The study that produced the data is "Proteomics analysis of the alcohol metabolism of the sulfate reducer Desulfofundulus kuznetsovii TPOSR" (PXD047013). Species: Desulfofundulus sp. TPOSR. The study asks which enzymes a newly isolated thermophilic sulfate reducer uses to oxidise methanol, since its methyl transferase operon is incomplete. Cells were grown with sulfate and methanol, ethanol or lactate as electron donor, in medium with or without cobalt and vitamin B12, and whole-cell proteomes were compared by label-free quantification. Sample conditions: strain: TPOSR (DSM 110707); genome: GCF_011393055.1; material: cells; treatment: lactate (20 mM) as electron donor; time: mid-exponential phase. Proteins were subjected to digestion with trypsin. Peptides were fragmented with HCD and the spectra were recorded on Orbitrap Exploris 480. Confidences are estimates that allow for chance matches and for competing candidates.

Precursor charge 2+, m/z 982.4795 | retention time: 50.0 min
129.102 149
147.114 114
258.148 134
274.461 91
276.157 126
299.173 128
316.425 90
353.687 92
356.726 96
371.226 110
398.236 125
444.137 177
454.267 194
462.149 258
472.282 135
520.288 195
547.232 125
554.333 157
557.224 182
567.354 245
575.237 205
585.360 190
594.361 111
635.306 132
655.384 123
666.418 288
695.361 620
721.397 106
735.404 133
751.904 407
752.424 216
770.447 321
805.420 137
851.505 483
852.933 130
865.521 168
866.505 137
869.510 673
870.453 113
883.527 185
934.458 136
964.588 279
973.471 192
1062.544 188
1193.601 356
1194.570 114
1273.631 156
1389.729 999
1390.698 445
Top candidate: GSDSDLPVMKEAVDMLEK
Assignment confidence: 99%
Also possible: none close
Calculated mass: 1962.9278 Da; Intensity explained: 46%; Backbone bonds with an ion: 11 of 17; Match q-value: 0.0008; Protein match: N5-carboxyaminoimidazole ribonucleotide mutase (purE, A0A1M6IVV6); Precursor neutral mass: 1962.944 Da; Order not shown by the fragments: G1-D3, S4-D5, P7-V8, A12-V13, M15-L16
Matched peaks: 147.114 -> y_1; 276.157 -> y_2; 520.288 -> y_4; 635.306 -> y_5; 805.420 -> y_7; 934.458 -> y_8; 1062.544 -> y_9; 1193.601 -> y_10; 1389.729 -> y_12; 695.361 -> y_12^2+; 751.904 -> y_13^2+; 852.933 -> y_15^2+; 462.149 -> b_5; 575.237 -> b_6; 129.102 -> y_1-H2O; 258.148 -> y_2-H2O; 371.226 -> y_3-H2O; 444.137 -> b_5-H2O; 557.224 -> b_6-H2O; 973.471 -> prec-H2O^2+